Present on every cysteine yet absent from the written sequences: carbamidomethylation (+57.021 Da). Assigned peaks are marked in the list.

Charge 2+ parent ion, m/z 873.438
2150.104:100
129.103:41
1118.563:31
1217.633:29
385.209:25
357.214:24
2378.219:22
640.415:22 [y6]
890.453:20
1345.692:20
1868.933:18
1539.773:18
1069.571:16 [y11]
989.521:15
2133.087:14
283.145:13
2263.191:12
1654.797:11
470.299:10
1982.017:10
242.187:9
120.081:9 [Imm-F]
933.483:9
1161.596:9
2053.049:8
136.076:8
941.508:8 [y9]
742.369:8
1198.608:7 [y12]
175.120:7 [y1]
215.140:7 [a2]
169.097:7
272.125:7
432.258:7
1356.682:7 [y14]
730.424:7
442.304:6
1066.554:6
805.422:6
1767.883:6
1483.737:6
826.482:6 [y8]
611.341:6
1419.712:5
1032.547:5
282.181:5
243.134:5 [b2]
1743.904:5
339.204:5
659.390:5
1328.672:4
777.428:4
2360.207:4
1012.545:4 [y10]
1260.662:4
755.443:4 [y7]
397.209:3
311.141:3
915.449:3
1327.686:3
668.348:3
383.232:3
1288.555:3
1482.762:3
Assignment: EIFGTEGADADPVAVVR
Posterior probability: 0.90
Close rivals: none found
Molecular formula: C76H120N20O27
Explained intensity: 14%
Cleavages seen: 10 of 16
Source protein: tRNA-dihydrouridine(20/20a) synthase (dusA, A0A7H8UA61)
Location: 250-266
Organism: Enterobacter cloacae

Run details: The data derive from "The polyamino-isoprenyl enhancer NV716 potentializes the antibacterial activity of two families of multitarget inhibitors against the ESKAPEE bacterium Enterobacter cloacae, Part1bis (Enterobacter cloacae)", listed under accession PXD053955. Species: Enterobacter cloacae. Sample conditions: strain: ATCC 23355; material: cell lysate; extract: streptavidin enrichment of click-labelled proteins. Proteolysis was carried out with trypsin. Mass spectrometer used: Q Exactive Plus. Note that fragments of known charge are reported as if singly charged.